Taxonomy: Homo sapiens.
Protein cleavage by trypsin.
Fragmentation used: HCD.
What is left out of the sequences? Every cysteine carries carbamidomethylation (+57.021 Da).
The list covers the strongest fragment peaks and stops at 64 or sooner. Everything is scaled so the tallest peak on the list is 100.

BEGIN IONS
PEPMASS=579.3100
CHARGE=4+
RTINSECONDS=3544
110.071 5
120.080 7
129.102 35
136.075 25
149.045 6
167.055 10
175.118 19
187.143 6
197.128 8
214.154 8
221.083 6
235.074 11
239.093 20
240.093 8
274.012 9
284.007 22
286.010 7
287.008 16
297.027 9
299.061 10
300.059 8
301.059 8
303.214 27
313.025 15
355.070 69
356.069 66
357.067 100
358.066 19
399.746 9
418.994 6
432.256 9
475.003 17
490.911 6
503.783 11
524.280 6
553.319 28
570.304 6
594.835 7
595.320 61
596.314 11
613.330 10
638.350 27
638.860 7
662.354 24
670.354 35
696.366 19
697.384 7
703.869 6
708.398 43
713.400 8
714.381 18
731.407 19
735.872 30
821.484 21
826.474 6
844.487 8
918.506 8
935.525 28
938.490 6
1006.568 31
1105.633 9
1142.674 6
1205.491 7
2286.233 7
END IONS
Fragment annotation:
136.075 imm Y
175.118 y1
214.154 a2
235.074 int. SM(ox)
303.214 y2
432.256 y3
490.911 y12^3
503.783 y8^2
553.319 y9^2
595.320 y4
613.330 b5-NH3
638.350 y11-CH4SO^2
670.354 y11^2
703.869 y12-CH4SO^2
708.398 y5
713.400 b6-H2O
714.381 b6-NH3
731.407 b6
735.872 y12^2
821.484 y6
826.474 b7-H2O
844.487 b7
918.506 y7-NH3
935.525 y7
1006.568 y8
1105.633 y9
Possible identities:
1. QIKPYTLMSM(ox)VANLLYEKR | uncertain, 50%
2. QIKPYTLM(ox)SMVANLLYEKR | uncertain, 50%
These differ only in where the modification sits.
Neutral mass: 2313.211 Da